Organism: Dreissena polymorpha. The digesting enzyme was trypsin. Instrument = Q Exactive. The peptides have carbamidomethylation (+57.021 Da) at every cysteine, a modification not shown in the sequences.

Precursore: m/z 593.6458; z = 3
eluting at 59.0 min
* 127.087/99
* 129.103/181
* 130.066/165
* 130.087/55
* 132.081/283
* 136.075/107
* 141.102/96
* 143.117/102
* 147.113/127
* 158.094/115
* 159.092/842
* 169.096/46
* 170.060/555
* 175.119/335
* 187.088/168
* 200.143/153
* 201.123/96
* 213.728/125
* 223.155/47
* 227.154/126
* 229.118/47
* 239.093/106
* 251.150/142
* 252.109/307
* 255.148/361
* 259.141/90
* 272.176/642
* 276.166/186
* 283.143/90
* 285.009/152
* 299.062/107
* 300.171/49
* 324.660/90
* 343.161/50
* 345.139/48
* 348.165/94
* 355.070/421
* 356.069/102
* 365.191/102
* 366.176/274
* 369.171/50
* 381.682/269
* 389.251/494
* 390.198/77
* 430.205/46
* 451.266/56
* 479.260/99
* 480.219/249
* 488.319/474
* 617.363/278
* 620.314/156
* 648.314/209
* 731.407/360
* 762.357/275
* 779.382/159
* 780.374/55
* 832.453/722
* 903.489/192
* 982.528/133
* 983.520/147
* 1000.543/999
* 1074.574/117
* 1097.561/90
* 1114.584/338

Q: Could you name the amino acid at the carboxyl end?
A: Residue: arginine (R).

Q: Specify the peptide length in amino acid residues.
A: Number of residues: 15.

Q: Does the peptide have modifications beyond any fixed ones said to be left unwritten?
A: Nope.

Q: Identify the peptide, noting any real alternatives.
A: WIDLHNPATNEVITR (99%)

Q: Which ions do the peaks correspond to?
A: 141.10 = internal PA-CO, 158.09 = y1-NH3, 159.09 = imm(W), 169.10 = internal PA, 175.12 = y1, 201.12 = internal ID-CO, 223.16 = internal LH-CO, 229.12 = internal ID, 251.15 = internal LH, 252.11 = internal HN, 259.14 = y2-NH3, 272.18 = a2, 276.17 = y2, 300.17 = b2, 343.16 = internal NEV, 345.14 = internal TNE, 365.19 = internal LHN, 366.18 = internal DLH, 381.68 = b6-NH3^2+, 389.25 = y3, 390.20 = b6^2+, 430.21 = b7-NH3^2+, 479.26 = internal IDLH, 480.22 = internal DLHN, 488.32 = y4, 617.36 = y5, 731.41 = y6, 762.36 = b6-NH3, 779.38 = b6, 832.45 = y7, 903.49 = y8, 982.53 = y9-H2O, 983.52 = y9-NH3, 1000.54 = y9, 1097.56 = y10-NH3, 1114.58 = y10

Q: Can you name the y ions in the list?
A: y1, y2, y3, y4, y5, y6, y7, y8, y9 and y10.

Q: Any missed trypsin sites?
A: No missed sites.